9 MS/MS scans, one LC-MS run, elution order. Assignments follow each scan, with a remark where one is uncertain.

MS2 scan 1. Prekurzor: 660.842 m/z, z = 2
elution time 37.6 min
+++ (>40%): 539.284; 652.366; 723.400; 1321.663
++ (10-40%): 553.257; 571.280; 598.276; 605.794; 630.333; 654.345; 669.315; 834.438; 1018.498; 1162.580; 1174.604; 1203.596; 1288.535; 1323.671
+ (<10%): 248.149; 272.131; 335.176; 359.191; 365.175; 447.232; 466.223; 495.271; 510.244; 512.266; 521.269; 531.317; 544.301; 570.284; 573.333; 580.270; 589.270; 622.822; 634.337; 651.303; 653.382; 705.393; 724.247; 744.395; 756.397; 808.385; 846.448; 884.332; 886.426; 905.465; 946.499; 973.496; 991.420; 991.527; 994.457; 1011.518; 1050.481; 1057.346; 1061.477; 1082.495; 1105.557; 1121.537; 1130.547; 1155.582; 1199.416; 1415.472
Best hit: SKAEAE[-18.0106]ALYQTK
Probability correct: 0.85
Monoisotopic mass: 1319.6721 Da | Matched intensity: 43% | Bond coverage: 6 of 11 | Precursor neutral mass: 1319.669 Da
Fragment assignments: y4 = 539.28, y5 = 652.37, y6 = 723.40, y7 = 834.44, y8 = 905.47, y10 = 1105.56, b6 = 598.28, b7 = 669.32, y3-NH3 = 359.19, y4-H2O = 521.27, y6-H2O = 705.39, b6-H2O = 580.27, b7-H2O = 651.30, a6 = 570.28

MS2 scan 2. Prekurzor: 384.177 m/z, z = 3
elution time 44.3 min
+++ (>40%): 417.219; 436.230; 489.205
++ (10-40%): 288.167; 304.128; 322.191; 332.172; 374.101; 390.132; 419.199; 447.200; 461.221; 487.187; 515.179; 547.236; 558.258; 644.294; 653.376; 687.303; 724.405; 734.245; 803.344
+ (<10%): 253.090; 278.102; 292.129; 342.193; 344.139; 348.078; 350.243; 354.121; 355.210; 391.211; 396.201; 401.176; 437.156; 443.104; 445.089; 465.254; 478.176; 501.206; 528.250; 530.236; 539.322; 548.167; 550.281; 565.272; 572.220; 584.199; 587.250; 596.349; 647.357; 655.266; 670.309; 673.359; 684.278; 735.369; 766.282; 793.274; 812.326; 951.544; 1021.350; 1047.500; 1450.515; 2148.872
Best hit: LHVDPENFR and an aluminium ion in place of three protons (+23.958 Da), position not fixed by the fragments
Probability correct: 0.90
Precursor neutral mass: 1149.509 Da
Fragment assignments: y2 = 322.19, y3 = 436.23, y4 = 565.27, b4 = 489.21, y3-NH3 = 419.20, b7-NH3 = 812.33

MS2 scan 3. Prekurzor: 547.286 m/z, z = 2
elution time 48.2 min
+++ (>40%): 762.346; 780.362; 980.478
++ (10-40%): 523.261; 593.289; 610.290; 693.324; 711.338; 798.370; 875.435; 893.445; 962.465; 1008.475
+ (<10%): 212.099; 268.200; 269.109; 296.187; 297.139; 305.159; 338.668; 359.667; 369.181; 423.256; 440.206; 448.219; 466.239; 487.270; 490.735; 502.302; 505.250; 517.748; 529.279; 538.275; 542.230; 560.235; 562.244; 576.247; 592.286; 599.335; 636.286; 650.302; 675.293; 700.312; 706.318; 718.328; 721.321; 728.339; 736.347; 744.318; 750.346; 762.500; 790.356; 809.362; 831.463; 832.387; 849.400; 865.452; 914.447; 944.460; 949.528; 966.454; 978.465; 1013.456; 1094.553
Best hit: ISIS[-18.0106]TSGGSFR
Probability correct: 0.65
Not ruled out: ISIST[-18.0106]SGGSFR - 0.20
The doubt is over which residue is modified.
Organism: Homo sapiens | Precursor neutral mass: 1092.557 Da
Fragment assignments (top candidate): y4 = 466.24, y5 = 523.26, y6 = 610.29, y7 = 711.34, y8 = 780.36, y9 = 893.45, y10 = 980.48, y2-NH3 = 305.16, y5-H2O = 505.25, y6-H2O = 592.29, y6-NH3²⁺ = 297.14, y7-H2O = 693.32, y8-H2O = 762.35, y9-H2O = 875.44, y10-H2O = 962.47, p-H2O²⁺ = 538.28

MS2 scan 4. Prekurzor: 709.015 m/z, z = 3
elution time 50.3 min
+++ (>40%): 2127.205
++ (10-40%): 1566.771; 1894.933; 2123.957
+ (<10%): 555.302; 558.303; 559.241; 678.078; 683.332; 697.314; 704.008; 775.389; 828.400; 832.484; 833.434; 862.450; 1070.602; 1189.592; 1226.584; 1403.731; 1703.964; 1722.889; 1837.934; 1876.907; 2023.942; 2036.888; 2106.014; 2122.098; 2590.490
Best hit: TEGDGVYTLNNEKQW[+15.9949]INK
Probability correct: 0.70
Precursor neutral mass: 2124.023 Da
Fragment assignments: y6 = 832.48, y9 = 1189.59, y11 = 1403.73, y12 = 1566.77, y13²⁺ = 833.43, y14 = 1722.89, y15 = 1837.93, y16 = 1894.93, y17 = 2023.94, b6 = 559.24, y4-H2O = 558.30, y12-NH3²⁺ = 775.39, y16-H2O = 1876.91

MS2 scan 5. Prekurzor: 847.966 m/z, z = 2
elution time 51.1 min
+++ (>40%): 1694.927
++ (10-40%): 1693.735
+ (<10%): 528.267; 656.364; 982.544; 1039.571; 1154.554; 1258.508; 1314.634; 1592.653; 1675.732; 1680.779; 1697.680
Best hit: no confident match
Precursor neutral mass: 1693.917 Da

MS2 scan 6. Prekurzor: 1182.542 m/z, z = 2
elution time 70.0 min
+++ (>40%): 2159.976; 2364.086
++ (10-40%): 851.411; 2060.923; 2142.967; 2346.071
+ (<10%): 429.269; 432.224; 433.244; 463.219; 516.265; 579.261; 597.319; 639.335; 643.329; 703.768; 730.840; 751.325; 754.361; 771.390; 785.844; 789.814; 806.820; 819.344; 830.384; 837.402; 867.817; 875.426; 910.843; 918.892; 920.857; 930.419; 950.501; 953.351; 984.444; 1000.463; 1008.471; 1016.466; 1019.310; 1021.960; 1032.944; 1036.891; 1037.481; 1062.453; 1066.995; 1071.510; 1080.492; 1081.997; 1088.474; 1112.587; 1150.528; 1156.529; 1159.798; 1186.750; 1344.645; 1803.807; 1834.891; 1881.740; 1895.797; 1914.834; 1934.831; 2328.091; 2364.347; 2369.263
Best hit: SLVESVSSSPNKESNEEEQVW
Probability correct: 0.90
Monoisotopic mass: 2363.0765 Da | Matched intensity: 35% | Bond coverage: 8 of 20 | Organism: Homo sapiens | Precursor neutral mass: 2363.069 Da
Fragment assignments: y3 = 432.22, y6 = 819.34, y18²⁺ = 1032.94, b5 = 516.27, b13 = 1344.65, b17 = 1803.81, b19 = 2060.92, b20 = 2159.98, b20²⁺ = 1080.49, b6-H2O = 597.32, b8-H2O = 771.39, b18-H2O = 1914.83, b19-H2O²⁺ = 1021.96, b20-NH3 = 2142.97

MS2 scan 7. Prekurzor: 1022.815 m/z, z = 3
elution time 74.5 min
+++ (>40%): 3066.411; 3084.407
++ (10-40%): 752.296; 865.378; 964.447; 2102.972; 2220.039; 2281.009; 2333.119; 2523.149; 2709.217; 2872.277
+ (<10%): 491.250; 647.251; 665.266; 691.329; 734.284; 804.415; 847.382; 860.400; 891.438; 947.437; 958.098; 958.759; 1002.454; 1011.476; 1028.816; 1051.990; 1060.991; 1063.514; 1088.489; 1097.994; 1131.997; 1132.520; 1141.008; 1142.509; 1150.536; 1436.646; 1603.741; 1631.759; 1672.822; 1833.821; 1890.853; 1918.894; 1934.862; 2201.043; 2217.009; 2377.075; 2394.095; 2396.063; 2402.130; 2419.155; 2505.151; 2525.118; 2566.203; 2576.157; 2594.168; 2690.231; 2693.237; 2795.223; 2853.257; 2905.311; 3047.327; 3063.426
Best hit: HLNEEELGQLQTQASDTSVVLSM[+15.9949]DNNR plus a sodium ion in place of a proton (+21.982 Da), site not determined
Probability correct: 0.40
Precursor neutral mass: 3065.423 Da
Fragment assignments: y5 = 665.27, y6 = 752.30, y7 = 865.38, y8 = 964.45, y9 = 1063.51, y10 = 1150.54, b18²⁺ = 1002.45, b19 = 2102.97, b19²⁺ = 1051.99, b22 = 2402.13, y5-H2O = 647.25, y6-H2O = 734.28, y10-H2O = 1132.52, y13-NH3 = 1436.65

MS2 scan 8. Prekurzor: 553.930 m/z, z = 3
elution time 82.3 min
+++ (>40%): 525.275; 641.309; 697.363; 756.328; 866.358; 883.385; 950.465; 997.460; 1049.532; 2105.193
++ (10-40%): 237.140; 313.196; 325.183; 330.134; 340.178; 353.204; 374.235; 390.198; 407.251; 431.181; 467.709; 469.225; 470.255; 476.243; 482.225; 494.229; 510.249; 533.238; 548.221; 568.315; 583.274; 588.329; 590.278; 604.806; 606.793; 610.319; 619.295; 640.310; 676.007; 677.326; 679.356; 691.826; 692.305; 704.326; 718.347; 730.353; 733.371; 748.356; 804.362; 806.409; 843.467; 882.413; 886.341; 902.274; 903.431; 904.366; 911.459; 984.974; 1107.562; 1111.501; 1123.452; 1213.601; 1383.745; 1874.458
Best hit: FNWYVD[-18.0106]GVEVHNAK
Probability correct: 0.35
Precursor neutral mass: 1658.768 Da
Fragment assignments: y5 = 568.32, y6 = 697.36, y9 = 950.47, y10 = 1049.53, y10²⁺ = 525.28, y11²⁺ = 606.79, y6-H2O = 679.36, y6-H2O²⁺ = 340.18, b13-H2O²⁺ = 748.36

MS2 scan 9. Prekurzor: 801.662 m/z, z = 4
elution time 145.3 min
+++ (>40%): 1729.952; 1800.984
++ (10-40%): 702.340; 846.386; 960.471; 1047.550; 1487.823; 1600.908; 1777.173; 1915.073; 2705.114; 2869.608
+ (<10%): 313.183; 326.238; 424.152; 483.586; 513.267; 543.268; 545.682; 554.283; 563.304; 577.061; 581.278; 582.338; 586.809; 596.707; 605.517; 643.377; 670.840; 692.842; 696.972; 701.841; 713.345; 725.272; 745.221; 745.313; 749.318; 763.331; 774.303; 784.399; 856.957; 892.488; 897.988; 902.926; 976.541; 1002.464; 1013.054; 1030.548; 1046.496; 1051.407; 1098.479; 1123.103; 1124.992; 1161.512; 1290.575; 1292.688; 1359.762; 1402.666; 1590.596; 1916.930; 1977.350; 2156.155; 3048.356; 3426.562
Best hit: KLEGDSTDLSDQ[+0.9840]IAELQAQIAELKM[+15.9949]QLAK
Probability correct: 0.50
Not ruled out: KLEGDSTDLSDQIAELQAQIAELKM[+15.9949]QLAK with an M+1 precursor - 0.35
The 1 Da shift has two readings: isotope or deamidation.
Organism: Homo sapiens | Precursor neutral mass: 3202.619 Da
Fragment assignments (top candidate): y8 = 976.54, y12 = 1359.76, y13 = 1487.82, y14 = 1600.91, y15 = 1729.95, y16 = 1800.98, y20²⁺ = 1123.10, b5 = 543.27, b8 = 846.39, b10 = 1046.50, b11 = 1161.51, b11²⁺ = 581.28, b12 = 1290.58, b13²⁺ = 702.34, y9-NH3 = 1030.55, y15-NH3²⁺ = 856.96, y16-NH3²⁺ = 892.49, y18-H2O²⁺ = 1013.05, b7-H2O = 713.35

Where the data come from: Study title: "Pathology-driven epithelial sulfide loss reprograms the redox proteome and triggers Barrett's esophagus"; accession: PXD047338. The origin of the sample is Homo sapiens. Experimental condition: material: esophageal biopsy. Proteins were digested with trypsin. The instrument in this experiment was timsTOF Pro 2.